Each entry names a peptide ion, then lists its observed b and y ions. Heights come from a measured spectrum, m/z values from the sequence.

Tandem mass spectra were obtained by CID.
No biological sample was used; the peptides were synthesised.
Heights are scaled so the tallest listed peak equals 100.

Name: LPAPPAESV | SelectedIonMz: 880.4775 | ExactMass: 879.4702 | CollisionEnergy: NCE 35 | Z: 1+
Peak: 379.234 / 1 = b4
Peak: 502.251 / 4 = y5
Peak: 547.324 / 3 = b6
Peak: 599.304 / 100 = y6
Peak: 670.341 / 10 = y7
Peak: 676.366 / 20 = b7
Peak: 763.398 / 6 = b8
Peak: 767.393 / 4 = y8

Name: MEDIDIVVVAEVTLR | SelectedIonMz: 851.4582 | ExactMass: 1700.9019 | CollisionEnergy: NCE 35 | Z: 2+
Peak: 288.203 / 10 = y2
Peak: 376.117 / 15 = b3
Peak: 389.251 / 20 = y3
Peak: 488.319 / 20 = y4
Peak: 489.201 / 10 = b4
Peak: 604.228 / 25 = b5
Peak: 617.362 / 70 = y5
Peak: 688.399 / 100 = y6
Peak: 717.312 / 85 = b6
Peak: 721.417 / 10 = y13(2+)
Peak: 785.938 / 15 = y14(2+)
Peak: 787.467 / 100 = y7
Peak: 816.381 / 55 = b7
Peak: 886.536 / 100 = y8
Peak: 915.449 / 50 = b8
Peak: 985.604 / 95 = y9
Peak: 1014.518 / 55 = b9
Peak: 1085.555 / 40 = b10
Peak: 1098.688 / 25 = y10
Peak: 1213.715 / 35 = y11
Peak: 1214.597 / 35 = b11
Peak: 1313.666 / 25 = b12
Peak: 1326.799 / 10 = y12
Peak: 1414.713 / 20 = b13
Peak: 1441.826 / 10 = y13
Peak: 1527.797 / 10 = b14

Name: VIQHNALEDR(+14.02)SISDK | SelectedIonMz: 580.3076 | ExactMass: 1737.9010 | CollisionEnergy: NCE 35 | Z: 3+
Peak: 213.160 / 9 = b2
Peak: 262.140 / 2 = y2
Peak: 341.218 / 5 = b3
Peak: 349.172 / 4 = y3
Peak: 360.206 / 12 = y6(2+)
Peak: 417.719 / 36 = y7(2+)
Peak: 478.277 / 5 = b4
Peak: 482.241 / 3 = y8(2+)
Peak: 510.759 / 2 = b9(2+)
Peak: 538.783 / 3 = y9(2+)
Peak: 549.288 / 6 = y5
Peak: 574.301 / 20 = y10(2+)
Peak: 592.320 / 2 = b5
Peak: 595.817 / 2 = b10(2+)
Peak: 631.323 / 21 = y11(2+)
Peak: 639.333 / 4 = b11(2+)
Peak: 663.357 / 3 = b6
Peak: 695.875 / 6 = b12(2+)
Peak: 699.852 / 53 = y12(2+)
Peak: 719.405 / 6 = y6
Peak: 739.392 / 7 = b13(2+)
Peak: 763.882 / 100 = y13(2+)
Peak: 776.441 / 3 = b7
Peak: 796.905 / 46 = b14(2+)
Peak: 820.424 / 8 = y14(2+)
Peak: 834.432 / 2 = y7
Peak: 905.484 / 8 = b8
Peak: 963.474 / 2 = y8
Peak: 1020.511 / 3 = b9
Peak: 1076.558 / 1 = y9
Peak: 1261.638 / 1 = y11

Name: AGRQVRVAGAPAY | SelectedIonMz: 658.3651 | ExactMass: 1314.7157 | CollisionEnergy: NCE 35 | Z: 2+
Peak: 253.118 / 12 = y2
Peak: 285.167 / 23 = b3
Peak: 334.701 / 23 = b6(2+)
Peak: 350.171 / 100 = y3
Peak: 384.235 / 8 = b7(2+)
Peak: 413.226 / 12 = b4
Peak: 419.754 / 12 = b8(2+)
Peak: 421.208 / 8 = y4
Peak: 448.265 / 23 = b9(2+)
Peak: 452.256 / 8 = y9(2+)
Peak: 478.230 / 4 = y5
Peak: 483.783 / 69 = b10(2+)
Peak: 512.294 / 50 = b5
Peak: 532.310 / 23 = b11(2+)
Peak: 549.267 / 8 = y6
Peak: 567.828 / 92 = b12(2+)
Peak: 594.336 / 27 = y11(2+)
Peak: 622.847 / 31 = y12(2+)
Peak: 668.395 / 8 = b6
Peak: 767.464 / 4 = b7
Peak: 804.436 / 23 = y8
Peak: 895.522 / 8 = b9
Peak: 903.505 / 27 = y9
Peak: 966.559 / 12 = b10
Peak: 1031.563 / 54 = y10

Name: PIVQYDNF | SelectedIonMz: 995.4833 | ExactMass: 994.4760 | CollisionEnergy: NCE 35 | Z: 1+
Peak: 310.213 / 11 = b3
Peak: 438.271 / 34 = b4
Peak: 558.219 / 16 = y4
Peak: 601.334 / 40 = b5
Peak: 686.278 / 37 = y5
Peak: 716.361 / 100 = b6
Peak: 785.346 / 34 = y6
Peak: 830.404 / 52 = b7

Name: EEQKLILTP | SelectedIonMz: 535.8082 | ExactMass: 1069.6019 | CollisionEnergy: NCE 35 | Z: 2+
Peak: 217.118 / 55 = y2
Peak: 258.127 / 13 = b4(2+)
Peak: 259.092 / 3 = b2
Peak: 330.202 / 23 = y3
Peak: 342.736 / 6 = y6(2+)
Peak: 371.211 / 23 = b6(2+)
Peak: 387.151 / 32 = b3
Peak: 427.753 / 3 = b7(2+)
Peak: 443.286 / 6 = y4
Peak: 471.287 / 6 = y8(2+)
Peak: 478.277 / 94 = b8(2+)
Peak: 515.246 / 23 = b4
Peak: 628.330 / 6 = b5
Peak: 684.465 / 10 = y6
Peak: 741.414 / 29 = b6
Peak: 812.524 / 10 = y7
Peak: 854.498 / 35 = b7
Peak: 955.546 / 100 = b8

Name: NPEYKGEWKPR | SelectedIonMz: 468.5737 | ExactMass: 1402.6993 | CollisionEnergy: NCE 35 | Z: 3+
Peak: 212.103 / 6 = b2
Peak: 272.172 / 33 = y2
Peak: 293.677 / 89 = y4(2+)
Peak: 341.146 / 6 = b3
Peak: 386.709 / 67 = y6(2+)
Peak: 400.267 / 11 = y3
Peak: 409.688 / 6 = b7(2+)
Peak: 450.756 / 100 = y7(2+)
Peak: 532.288 / 78 = y8(2+)
Peak: 566.775 / 6 = b9(2+)
Peak: 586.346 / 11 = y4
Peak: 596.809 / 67 = y9(2+)
Peak: 645.336 / 89 = y10(2+)
Peak: 818.368 / 22 = b7

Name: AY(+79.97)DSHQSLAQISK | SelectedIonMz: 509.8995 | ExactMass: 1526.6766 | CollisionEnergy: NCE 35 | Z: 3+
Peak: 147.113 / 3 = y1
Peak: 234.145 / 9 = y2
Peak: 238.147 / 2 = y4(2+)
Peak: 273.666 / 3 = y5(2+)
Peak: 315.074 / 21 = b2
Peak: 327.600 / 14 = b5(2+)
Peak: 330.208 / 4 = y6(2+)
Peak: 347.229 / 9 = y3
Peak: 373.724 / 5 = y7(2+)
Peak: 391.629 / 53 = b6(2+)
Peak: 430.101 / 35 = b3
Peak: 435.145 / 36 = b7(2+)
Peak: 437.753 / 31 = y8(2+)
Peak: 475.287 / 34 = y4
Peak: 491.687 / 96 = b8(2+)
Peak: 517.133 / 2 = b4
Peak: 527.206 / 9 = b9(2+)
Peak: 546.325 / 49 = y5
Peak: 549.799 / 48 = y10(2+)
Peak: 591.235 / 7 = b10(2+)
Peak: 607.312 / 90 = y11(2+)
Peak: 647.777 / 100 = b11(2+)
Peak: 654.192 / 31 = b5
Peak: 659.409 / 26 = y6
Peak: 691.293 / 9 = b12(2+)
Peak: 728.827 / 31 = y12(2+)
Peak: 746.441 / 46 = y7
Peak: 782.250 / 6 = b6
Peak: 869.283 / 6 = b7
Peak: 874.499 / 10 = y8
Peak: 982.367 / 2 = b8
Peak: 1053.404 / 2 = b9
Peak: 1181.462 / 3 = b10

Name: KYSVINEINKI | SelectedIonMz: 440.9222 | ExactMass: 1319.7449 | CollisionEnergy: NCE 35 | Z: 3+
Peak: 132.102 / 8 = y1
Peak: 239.637 / 1 = b4(2+)
Peak: 244.166 / 11 = y4(2+)
Peak: 260.197 / 4 = y2
Peak: 292.166 / 3 = b2
Peak: 296.179 / 11 = b5(2+)
Peak: 308.687 / 5 = y5(2+)
Peak: 353.200 / 14 = b6(2+)
Peak: 365.708 / 55 = y6(2+)
Peak: 374.240 / 52 = y3
Peak: 379.198 / 4 = b3
Peak: 417.721 / 52 = b7(2+)
Peak: 422.250 / 15 = y7(2+)
Peak: 471.785 / 2 = y8(2+)
Peak: 474.263 / 18 = b8(2+)
Peak: 478.266 / 31 = b4
Peak: 487.324 / 46 = y4
Peak: 515.301 / 2 = y9(2+)
Peak: 531.285 / 4 = b9(2+)
Peak: 591.350 / 42 = b5
Peak: 595.332 / 100 = b10(2+)
Peak: 596.832 / 21 = y10(2+)
Peak: 616.366 / 18 = y5
Peak: 705.393 / 7 = b6
Peak: 730.409 / 14 = y6
Peak: 834.436 / 8 = b7
Peak: 1061.563 / 1 = b9